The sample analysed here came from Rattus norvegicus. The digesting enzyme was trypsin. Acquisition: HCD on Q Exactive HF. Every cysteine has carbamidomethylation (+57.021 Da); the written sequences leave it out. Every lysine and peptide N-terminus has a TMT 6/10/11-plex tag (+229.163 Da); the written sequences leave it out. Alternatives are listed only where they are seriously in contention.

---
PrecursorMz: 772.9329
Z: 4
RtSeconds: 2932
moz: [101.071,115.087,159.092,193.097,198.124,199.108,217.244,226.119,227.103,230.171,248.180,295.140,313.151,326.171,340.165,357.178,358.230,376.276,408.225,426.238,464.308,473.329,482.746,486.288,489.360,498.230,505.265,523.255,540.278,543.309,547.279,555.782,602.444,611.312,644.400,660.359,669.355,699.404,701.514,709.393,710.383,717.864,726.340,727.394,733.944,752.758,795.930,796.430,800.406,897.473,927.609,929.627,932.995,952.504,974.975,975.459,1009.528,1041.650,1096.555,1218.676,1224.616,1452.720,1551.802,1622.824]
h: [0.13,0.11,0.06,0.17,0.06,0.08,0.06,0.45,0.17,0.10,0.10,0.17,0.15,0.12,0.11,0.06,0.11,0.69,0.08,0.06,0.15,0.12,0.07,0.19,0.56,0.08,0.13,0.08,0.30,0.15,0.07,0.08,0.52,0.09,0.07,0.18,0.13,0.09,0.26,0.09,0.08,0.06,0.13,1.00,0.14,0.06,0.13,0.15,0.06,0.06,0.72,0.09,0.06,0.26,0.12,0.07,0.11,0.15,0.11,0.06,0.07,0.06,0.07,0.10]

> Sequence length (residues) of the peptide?
25 residues in total.

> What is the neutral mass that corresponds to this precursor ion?
Multiplying (m/z − 1.00728) by 4 gives a neutral mass of 3087.702 Da.

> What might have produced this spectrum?
#1 QQGPSPQGSQLDVAPQSLNPEVLLK (99%)

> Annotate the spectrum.
376.276: y1, 489.360: y2, 602.444: y3, 701.514: y4, 927.609: y6, 464.308: y6(2+), 1041.650: y7, 733.944: y11(2+), 358.230: b1, 486.288: b2, 543.309: b3, 727.394: b5, 952.504: b7, 1009.528: b8, 1096.555: b9, 1224.616: b10, 1452.720: b12, 1551.802: b13, 1622.824: b14, 699.404: a5, 198.124: internal-PQ-28, 199.108: internal-PE-28, 226.119: internal-PQ, 227.103: internal-PE, 295.140: internal-SPQ-18, 313.151: internal-SPQ, 326.171: internal-PEV, 357.178: internal-QLD, 426.238: internal-PQSL, 498.230: internal-PQGSQ, 540.278: internal-PQSLN, 611.312: internal-PQGSQL, 101.071: Imm-Q, 230.171: whole tag

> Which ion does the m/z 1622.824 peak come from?
The peak at m/z 1622.824 belongs to b14, i.e. the first 14 residues (QQGPSPQGSQLDVA), charge 1+.